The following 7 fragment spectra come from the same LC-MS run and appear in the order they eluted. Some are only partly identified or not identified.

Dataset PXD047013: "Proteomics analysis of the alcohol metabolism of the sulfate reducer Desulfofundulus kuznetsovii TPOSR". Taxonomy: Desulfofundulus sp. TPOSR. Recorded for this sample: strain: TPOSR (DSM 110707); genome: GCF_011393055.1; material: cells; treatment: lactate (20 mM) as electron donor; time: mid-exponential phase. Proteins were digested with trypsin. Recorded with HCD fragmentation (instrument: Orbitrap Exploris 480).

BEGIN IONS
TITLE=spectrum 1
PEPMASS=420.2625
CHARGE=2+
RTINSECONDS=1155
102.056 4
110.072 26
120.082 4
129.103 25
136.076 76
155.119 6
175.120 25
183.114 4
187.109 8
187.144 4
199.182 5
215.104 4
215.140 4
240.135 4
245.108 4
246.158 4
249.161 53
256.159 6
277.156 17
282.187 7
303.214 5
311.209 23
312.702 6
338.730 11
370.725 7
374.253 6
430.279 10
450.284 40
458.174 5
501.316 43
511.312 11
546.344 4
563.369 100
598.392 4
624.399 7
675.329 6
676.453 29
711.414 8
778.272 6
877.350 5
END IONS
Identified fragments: 175.120 y1 +R | 246.158 y2 +A | 430.279 y4 +AL | 501.316 y5 +A | 240.135 b3 +GVT[Dehydrated] | 129.103 a2
Plausible peptides:
1) GVT[Dehydrated]VAALAR, 0.80

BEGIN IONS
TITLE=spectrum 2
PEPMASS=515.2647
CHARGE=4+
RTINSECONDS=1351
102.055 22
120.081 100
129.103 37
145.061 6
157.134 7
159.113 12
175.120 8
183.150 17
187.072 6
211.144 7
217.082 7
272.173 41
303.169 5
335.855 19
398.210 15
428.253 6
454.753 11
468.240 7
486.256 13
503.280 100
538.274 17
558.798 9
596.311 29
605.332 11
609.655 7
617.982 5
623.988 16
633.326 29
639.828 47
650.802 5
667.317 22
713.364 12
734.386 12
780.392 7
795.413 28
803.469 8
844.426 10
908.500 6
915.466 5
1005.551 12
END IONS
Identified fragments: -
Plausible peptides: unknown

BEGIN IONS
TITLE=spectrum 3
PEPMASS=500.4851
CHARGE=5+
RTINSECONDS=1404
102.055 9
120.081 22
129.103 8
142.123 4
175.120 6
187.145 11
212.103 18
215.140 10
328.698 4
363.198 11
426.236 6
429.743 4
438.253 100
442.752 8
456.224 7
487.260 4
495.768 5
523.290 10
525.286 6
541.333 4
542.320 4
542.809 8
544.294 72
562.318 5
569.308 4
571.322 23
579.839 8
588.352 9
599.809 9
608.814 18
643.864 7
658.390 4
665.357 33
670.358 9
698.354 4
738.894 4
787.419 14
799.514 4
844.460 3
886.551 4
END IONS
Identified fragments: 175.120 y1 +R | 328.698 y5^2 | 442.752 y7^2 +VE | 542.809 y9^2 +SL | 571.322 y10^2 +G | 562.318 y10-H2O^2 | 670.358 b13-NH3^2 | 102.055 imm. E
Plausible peptides:
1) SLKEVLGGHVHQAGSLVEPDRLR picked at isotope +1, 0.60

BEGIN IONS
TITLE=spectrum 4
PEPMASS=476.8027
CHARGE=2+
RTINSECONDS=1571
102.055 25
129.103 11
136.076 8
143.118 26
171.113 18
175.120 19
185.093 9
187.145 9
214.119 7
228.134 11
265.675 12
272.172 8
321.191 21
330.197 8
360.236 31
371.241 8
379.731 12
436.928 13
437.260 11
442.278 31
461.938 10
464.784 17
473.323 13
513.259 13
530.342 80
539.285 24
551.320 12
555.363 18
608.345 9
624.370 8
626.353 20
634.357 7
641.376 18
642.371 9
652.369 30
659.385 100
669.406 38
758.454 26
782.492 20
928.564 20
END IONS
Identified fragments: 175.120 y1 +R | 272.172 y2 +P | 371.241 y3 +V | 442.278 y4 +A | 555.363 y5 +I | 669.406 y6 +N | 782.492 y7 +I | 171.113 b2 +AV | 143.118 a2
Plausible peptides:
1) AVINIAVPR, 0.99
Chemical formula: C43H77N13O11
Order not fixed by the main ion series: A1-V2

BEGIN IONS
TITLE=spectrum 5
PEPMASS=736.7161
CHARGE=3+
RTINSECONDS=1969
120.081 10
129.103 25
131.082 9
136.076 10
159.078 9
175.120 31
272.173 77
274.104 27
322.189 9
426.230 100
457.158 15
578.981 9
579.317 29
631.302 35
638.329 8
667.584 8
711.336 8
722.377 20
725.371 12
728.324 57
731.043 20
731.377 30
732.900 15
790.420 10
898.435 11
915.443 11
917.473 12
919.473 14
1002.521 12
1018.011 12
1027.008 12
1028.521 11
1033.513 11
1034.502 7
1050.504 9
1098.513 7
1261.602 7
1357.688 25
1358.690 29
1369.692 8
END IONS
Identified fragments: -
Plausible peptides: not identified

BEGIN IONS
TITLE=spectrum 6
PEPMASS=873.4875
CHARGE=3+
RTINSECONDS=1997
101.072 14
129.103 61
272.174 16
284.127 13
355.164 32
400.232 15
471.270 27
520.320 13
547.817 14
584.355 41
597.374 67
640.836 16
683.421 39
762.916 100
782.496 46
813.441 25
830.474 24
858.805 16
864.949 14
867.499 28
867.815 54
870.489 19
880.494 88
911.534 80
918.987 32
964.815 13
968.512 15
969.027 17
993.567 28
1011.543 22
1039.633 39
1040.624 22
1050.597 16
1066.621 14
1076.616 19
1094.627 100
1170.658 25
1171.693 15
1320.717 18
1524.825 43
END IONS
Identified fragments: 272.174 y2 +PR | 400.232 y3 +Q | 471.270 y4 +A | 584.355 y5 +L | 683.421 y6 +V | 782.496 y7 +V | 911.534 y8 +E | 1524.825 y13 | 762.916 y13^2 | 813.441 y14^2 +T | 1011.543 y18^2 | 830.474 y22^3 | 597.374 b5 | 880.494 b8 +PAD | 993.567 b9 +I | 1094.627 b10 +T | 547.817 b10^2 | 918.987 b16^2 | 968.512 b17^2 +V | 1076.616 b10-H2O | 867.499 parent-H2O^3 | 867.815 parent-NH3^3 | 284.127 internal PAD | 101.072 imm. Q
Plausible peptides:
1) ER[Methyl]VVVPADITPAR[Methyl]M[Oxidation]QEVVLAQPR, 0.40
2) E[Methyl]RVVVPADITPAR[Methyl]M[Oxidation]QEVVLAQPR, 0.40
Localization is not certain.

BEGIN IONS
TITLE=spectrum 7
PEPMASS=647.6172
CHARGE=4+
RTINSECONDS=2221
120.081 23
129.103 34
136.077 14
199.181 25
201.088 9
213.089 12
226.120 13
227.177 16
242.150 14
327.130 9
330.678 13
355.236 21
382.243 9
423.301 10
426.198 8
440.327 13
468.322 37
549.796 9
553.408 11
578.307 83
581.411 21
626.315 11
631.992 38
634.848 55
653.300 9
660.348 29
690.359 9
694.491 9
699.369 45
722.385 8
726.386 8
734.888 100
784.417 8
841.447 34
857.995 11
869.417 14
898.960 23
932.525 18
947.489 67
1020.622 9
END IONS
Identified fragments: 382.243 y6^2 | 549.796 y9^2 +GYD | 841.447 y16^2 | 898.960 y17^2 +D | 947.489 y18^2 +P | 631.992 y18^3 | 227.177 b2 +IL | 355.236 b4 +AG | 468.322 b5 +L | 581.411 b6 +L | 694.491 b7 +L | 1020.622 b11 | 199.181 a2 | 440.327 a5 | 553.408 a6 | 242.150 internal LAG | 327.130 internal PDGG | 136.077 imm. Y
Plausible peptides:
1) ILAGLLLPDGGAAE[Methyl]IAGYDVVRHPR, 0.30
2) ILAGLLLPDGGAAEIAGYD[Methyl]VVRHPR, 0.05
Localization is not certain.